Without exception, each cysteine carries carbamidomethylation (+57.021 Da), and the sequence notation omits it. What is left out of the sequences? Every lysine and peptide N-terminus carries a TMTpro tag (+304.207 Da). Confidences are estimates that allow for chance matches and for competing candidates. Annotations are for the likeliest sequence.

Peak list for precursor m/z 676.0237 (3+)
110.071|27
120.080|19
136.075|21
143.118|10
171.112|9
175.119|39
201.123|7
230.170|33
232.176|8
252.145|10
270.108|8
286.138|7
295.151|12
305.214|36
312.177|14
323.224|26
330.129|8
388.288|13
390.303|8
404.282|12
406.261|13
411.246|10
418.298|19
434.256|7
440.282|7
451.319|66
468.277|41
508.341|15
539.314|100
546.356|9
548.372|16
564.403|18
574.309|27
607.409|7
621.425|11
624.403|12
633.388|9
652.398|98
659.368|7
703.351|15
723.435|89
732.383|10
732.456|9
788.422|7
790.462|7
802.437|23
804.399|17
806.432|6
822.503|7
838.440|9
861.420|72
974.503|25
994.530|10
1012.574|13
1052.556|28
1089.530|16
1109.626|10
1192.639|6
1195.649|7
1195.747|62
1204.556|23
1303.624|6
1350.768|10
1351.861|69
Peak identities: {"y1": 175.119, "y2": 312.177, "y3": 411.246, "y4": 574.309, "y5": 703.351, "y6": 804.399, "y7": 861.420, "y8": 974.503, "y9": 1089.530, "y10": 1204.556, "y11": 1303.624, "b1": 468.277, "b2": 539.314, "b3": 652.398, "b4": 723.435, "b5": 822.503, "b7": 1052.556, "y2-17": 295.151, "a1": 440.282, "a3": 624.403, "AV-28 internal": 143.118, "AV internal": 171.112, "AVN[Deamidated] internal": 286.138, "VN[Deamidated]D internal": 330.129, "Imm-H": 110.071, "Imm-Y": 136.075, "intact tag": 305.214}
Putative IDs:
  YAIAVN[Deamidated]DLGTEYVHR, 99%
Formula: C85[13C]7H141N21[15N]2O28
Calculated monoisotopic mass: 2025.0492 Da
Precursor error: +0.0 ppm
Explained intensity: 56%
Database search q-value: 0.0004
Protein match: Glutaminase kidney isoform, mitochondrial (Gls, D3Z7P3)
Residues: 298-312
Protein's organism: Mus musculus
Residues the ladder does not order: none

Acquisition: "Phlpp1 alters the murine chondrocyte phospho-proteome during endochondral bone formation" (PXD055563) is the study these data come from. organism=Mus musculus. The study asks whether the phosphatases Phlpp1 and Phlpp2 regulate endochondral ossification and how their loss changes chondrocyte signaling. Chondrocytes from wild type, Phlpp1-/-, Phlpp2-/- and Phlpp1/2 double knockout mice were profiled by TMTpro-multiplexed total and phospho-proteomics, alongside transcriptomics. Conditions of this sample: material: chondrocytes; extract: total protein (unenriched); fraction: 10. The peptides result from digestion with trypsin. For these measurements the instrument was Orbitrap Fusion Lumos.